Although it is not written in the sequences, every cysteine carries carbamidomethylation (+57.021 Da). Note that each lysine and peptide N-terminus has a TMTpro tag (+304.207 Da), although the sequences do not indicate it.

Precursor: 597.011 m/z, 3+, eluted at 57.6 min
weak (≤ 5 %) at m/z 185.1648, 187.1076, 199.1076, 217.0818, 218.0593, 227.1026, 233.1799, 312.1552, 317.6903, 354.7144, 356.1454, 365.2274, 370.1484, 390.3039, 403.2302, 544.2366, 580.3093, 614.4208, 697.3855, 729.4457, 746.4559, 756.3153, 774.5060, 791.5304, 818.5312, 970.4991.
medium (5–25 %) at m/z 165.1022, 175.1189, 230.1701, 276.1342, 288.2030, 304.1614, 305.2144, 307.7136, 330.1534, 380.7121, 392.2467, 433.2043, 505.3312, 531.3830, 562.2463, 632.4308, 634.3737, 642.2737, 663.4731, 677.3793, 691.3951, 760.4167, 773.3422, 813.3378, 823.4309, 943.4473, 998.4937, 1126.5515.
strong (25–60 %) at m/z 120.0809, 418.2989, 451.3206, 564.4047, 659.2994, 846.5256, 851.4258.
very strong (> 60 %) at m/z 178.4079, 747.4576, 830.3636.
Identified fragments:
- 451.3206: y1
- 564.4047: y2
- 663.4731: y3
- 791.5304: y4
- 392.2467: b1
- 505.3312: b2
- 634.3737: b3
- 691.3951: b4
- 851.4258: b5
- 998.4937: b6
- 1126.5515: b7
- 774.5060: y4-NH3
- 823.4309: a5
- 970.4991: a6
- 120.0809: imm(F)
- 305.2144: tag ion
Likeliest peptide: SLEGCFQVIK (confident)
Elemental formula: C68[13C]14H135N15[15N]4O22S; Matched intensity: 34%; Protein match: Ubiquitin-like modifier-activating enzyme 6 (UBA6, A0AVT1)

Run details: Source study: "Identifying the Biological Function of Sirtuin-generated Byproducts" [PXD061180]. The sample analysed here came from Homo sapiens. Conditions of this sample: strain: HCT116; material: cell lysate; extract: soluble fraction after 48-58 °C heat gradient; multiplexed treatments: water control, O-acetyl-ADP-ribose, ADP-ribose, nicotinamide, NAD, AMP (1 mM each). Protease for the digest: trypsin. Setup: Orbitrap Fusion Lumos, HCD.